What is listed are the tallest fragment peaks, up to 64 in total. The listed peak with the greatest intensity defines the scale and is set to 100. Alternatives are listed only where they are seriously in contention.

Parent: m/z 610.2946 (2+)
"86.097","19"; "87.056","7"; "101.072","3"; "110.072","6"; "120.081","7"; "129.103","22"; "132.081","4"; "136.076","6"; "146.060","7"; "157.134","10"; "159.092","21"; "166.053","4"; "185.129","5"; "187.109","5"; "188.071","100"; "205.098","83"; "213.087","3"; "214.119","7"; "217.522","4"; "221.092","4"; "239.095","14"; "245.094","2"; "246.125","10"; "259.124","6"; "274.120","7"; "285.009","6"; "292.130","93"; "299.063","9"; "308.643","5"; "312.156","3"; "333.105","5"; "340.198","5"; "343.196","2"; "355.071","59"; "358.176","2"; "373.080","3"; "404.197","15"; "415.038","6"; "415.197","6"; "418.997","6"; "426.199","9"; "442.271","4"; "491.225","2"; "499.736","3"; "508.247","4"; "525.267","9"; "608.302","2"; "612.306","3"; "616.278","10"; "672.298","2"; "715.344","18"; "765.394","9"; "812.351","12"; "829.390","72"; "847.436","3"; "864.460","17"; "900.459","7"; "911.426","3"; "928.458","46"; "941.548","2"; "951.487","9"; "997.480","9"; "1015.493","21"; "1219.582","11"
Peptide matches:
1. KQM[Oxidation]PDVNVSW [very strong]
Mass error: +3.6 ppm
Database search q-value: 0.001
Protein match: Pyruvate dehydrogenase protein X component, mitochondrial (PDHX, O00330)
Location: 341-350
Species: Homo sapiens
Neutral mass: 1218.575 Da
Order taken from the database: K1-M3, P4-D5
Peak assignments: 205.098 y1 | 292.130 y2 | 404.197 b3 | 616.278 b5 | 308.643 b5(2+) | 715.344 b6 | 358.176 b6(2+) | 829.390 b7 | 415.197 b7(2+) | 928.458 b8 | 1015.493 b9 | 508.247 b9(2+) | 274.120 y2-18 | 340.198 b3-64 | 765.394 b7-64 | 864.460 b8-64 | 911.426 b8-17 | 951.487 b9-64 | 997.480 b9-18 | 499.736 b9-17(2+) | 900.459 a8 | 1219.582 precursor | 187.109 internal-VS | 213.087 internal-PD | 214.119 internal-VN | 245.094 internal-M[Oxidation]P | 312.156 internal-PDV | 426.199 internal-PDVN | 525.267 internal-PDVNV | 87.056 imm(N) | 101.072 imm(Q) | 159.092 imm(W)

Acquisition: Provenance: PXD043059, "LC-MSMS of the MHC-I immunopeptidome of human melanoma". Sample: Homo sapiens. Protease treatment was omitted before the peptides were measured. Analysis was carried out on orbitrap.